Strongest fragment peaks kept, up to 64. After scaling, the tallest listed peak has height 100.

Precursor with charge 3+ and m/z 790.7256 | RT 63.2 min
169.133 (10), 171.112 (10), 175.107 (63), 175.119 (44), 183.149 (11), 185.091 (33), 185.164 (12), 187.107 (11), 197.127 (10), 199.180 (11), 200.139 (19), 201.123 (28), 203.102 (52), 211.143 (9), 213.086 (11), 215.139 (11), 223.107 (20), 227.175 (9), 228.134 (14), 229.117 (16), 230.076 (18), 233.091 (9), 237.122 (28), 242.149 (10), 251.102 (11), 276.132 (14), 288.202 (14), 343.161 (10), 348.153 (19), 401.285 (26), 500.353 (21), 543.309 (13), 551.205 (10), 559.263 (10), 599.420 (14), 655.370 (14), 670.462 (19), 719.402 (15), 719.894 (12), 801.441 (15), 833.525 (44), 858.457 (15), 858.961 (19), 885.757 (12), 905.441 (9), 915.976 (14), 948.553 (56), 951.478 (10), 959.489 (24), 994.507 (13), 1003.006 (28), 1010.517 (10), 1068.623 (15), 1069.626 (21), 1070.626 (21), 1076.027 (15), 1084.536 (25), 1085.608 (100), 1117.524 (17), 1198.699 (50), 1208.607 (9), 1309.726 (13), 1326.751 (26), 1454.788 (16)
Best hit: TTYSSDNFQQLHDYAVVLIR
Assignment confidence: very strong, 99%
Also possible: n/a
Theoretical neutral mass: 2369.1652 Da
Precursor error: -4.3 ppm
Bond coverage: 18 of 19
Source protein: glutamine--tRNA ligase (PTTT1_LOCUS11366, A0A8J9X1D8)
Location: 119-138
Protein's organism: Phaeodactylum tricornutum
Precursor neutral mass: 2369.155 Da
Peak identities:
169.133 10 none
171.112 10 internal AV
175.107 63 a2+
175.119 44 y1+
183.149 11 none
185.091 33 b2-H2O+
185.164 12 none
187.107 11 none
197.127 10 none
199.180 11 internal LI-CO
200.139 19 none
201.123 28 none
203.102 52 b2+
211.143 9 none
213.086 11 none
215.139 11 none
223.107 20 internal YS-CO
227.175 9 internal LI
228.134 14 none
229.117 16 none
230.076 18 internal DN
233.091 9 internal YS-H2O
237.122 28 none
242.149 10 internal QL
251.102 11 internal YS
276.132 14 internal FQ
288.202 14 y2+
343.161 10 none
348.153 19 b3-H2O+
401.285 26 y3+
500.353 21 y4+
543.309 13 y9++
551.205 10 none
559.263 10 none
599.420 14 y5+
655.370 14 y11-NH3++
670.462 19 y6+
719.402 15 y12-NH3++
719.894 12 none
801.441 15 y13++
833.525 44 y7+
858.457 15 y14++
858.961 19 y14++ iso1
885.757 12 none
905.441 9 none
915.976 14 y15++
948.553 56 y8+
951.478 10 none
959.489 24 y16++
994.507 13 y17-NH3++
1003.006 28 y17++
1010.517 10 none
1068.623 15 none
1069.626 21 none
1070.626 21 none
1076.027 15 y18-NH3++
1084.536 25 y18++
1085.608 100 y9+
1117.524 17 none
1198.699 50 y10+
1208.607 9 none
1309.726 13 y11-NH3+
1326.751 26 y11+
1454.788 16 y12+

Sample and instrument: The origin of the sample is Phaeodactylum tricornutum. Sample details: material: cells. The enzyme used for digestion was trypsin. Mass spectrometer used: Q Exactive Plus.